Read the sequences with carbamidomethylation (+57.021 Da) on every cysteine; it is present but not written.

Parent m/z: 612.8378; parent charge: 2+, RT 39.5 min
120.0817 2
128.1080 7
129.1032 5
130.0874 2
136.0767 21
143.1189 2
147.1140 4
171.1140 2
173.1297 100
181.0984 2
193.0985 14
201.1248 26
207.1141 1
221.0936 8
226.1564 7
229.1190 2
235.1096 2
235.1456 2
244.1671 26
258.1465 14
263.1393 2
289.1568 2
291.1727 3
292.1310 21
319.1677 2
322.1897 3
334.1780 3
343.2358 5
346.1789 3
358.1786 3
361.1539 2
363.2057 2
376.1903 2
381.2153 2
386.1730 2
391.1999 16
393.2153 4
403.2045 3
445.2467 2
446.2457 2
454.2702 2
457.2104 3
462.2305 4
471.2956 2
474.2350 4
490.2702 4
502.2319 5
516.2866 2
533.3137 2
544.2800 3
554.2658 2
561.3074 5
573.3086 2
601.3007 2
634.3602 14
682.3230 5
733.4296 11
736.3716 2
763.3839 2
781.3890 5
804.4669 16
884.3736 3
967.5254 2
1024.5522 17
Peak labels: 129.1032 y1-H2O, 130.0874 y1-NH3, 136.0767 imm. Y, 143.1189 internal IG-CO, 147.1140 y1, 171.1140 internal IG, 173.1297 a2, 193.0985 internal GY-CO, 201.1248 b2, 207.1141 internal YA-CO, 221.0936 internal GY, 226.1564 y2-H2O, 235.1096 internal YA, 235.1456 internal VY-CO, 244.1671 y2, 258.1465 b3, 263.1393 internal VY, 292.1310 internal YQ, 334.1780 internal IGY, 343.2358 y3, 391.1999 internal VYQ, 403.2045 b4-H2O, 454.2702 y4-NH3, 471.2956 y4, 474.2350 b5-H2O, 490.2702 internal VYQV, 573.3086 b6-H2O, 634.3602 y5, 733.4296 y6, 736.3716 b7-H2O, 804.4669 y7, 967.5254 y8, 1024.5522 y9
Leading candidate: SIGYAVYQVPK (high)
Theoretical neutral mass: 1223.6550 Da
Mass error: +4.9 ppm
Share of listed intensity explained: 81%
Protein match: Calpain-8 (CAPN8, A6NHC0)
Residues: 430-440
Taxon: Homo sapiens
Neutral mass: 1223.661 Da
Residues whose order the peaks leave open: S1-I2

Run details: The sample is from Homo sapiens. Fragmentation was carried out by HCD.